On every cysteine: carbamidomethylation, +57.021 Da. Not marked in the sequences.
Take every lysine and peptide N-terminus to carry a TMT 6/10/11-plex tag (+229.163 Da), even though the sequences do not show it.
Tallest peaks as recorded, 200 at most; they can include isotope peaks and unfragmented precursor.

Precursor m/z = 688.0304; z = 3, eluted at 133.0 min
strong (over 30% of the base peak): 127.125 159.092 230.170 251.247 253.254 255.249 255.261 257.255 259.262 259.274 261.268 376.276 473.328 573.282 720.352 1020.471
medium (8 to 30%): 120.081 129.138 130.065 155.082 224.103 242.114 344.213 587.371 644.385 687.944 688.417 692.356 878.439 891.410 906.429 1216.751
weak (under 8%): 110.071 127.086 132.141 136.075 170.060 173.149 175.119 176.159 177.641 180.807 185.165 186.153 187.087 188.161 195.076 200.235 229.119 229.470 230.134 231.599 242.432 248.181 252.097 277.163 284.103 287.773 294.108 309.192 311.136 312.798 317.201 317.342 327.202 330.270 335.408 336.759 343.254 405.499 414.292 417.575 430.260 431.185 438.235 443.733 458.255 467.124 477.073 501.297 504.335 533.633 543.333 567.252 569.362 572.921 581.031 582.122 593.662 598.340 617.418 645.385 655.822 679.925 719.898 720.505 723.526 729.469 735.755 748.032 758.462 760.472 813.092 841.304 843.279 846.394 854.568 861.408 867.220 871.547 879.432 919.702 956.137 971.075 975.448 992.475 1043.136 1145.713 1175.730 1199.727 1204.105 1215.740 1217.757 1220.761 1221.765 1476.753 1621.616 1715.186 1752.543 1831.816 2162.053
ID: NNDFWNPGSLTNPK (0.99)
Theoretical neutral mass: 2061.0685 Da | Precursor mass error: +0.4 ppm | Matched intensity: 42% | Bond coverage: 9 of 13 | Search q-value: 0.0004 | Protein match: Protein sleepless (MGAL_10B070856, A0A8B6EGK1) | Position in protein: 99-112 | Order not shown by the fragments: P7-T11
Identified fragments: 573.282 = b3; 473.328 = y2; 230.170 = intact tag; 720.352 = b4; 159.092 = imm W; 127.125 = reporter; 376.276 = y1; 1020.471 = b6; 129.138 = reporter; 906.429 = b5; 242.114 = internal-PGS; 224.103 = internal-PGS-18; 692.356 = a4; 587.371 = y3; 120.081 = imm F; 878.439 = a5; 344.213 = b1; 458.255 = b2; 569.362 = y3-18; 430.260 = a2; 992.475 = a6

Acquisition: Material from Mytilus galloprovincialis was analysed. The sample: material: oocytes; multiplexed conditions: seawater control, DMSO 1.5 M, ethylene glycol 1.5 M, each cryoprotectant with flash freezing or monitored slow freezing; fraction: 6. The sample was digested using trypsin. Spectra from LTQ Orbitrap Elite.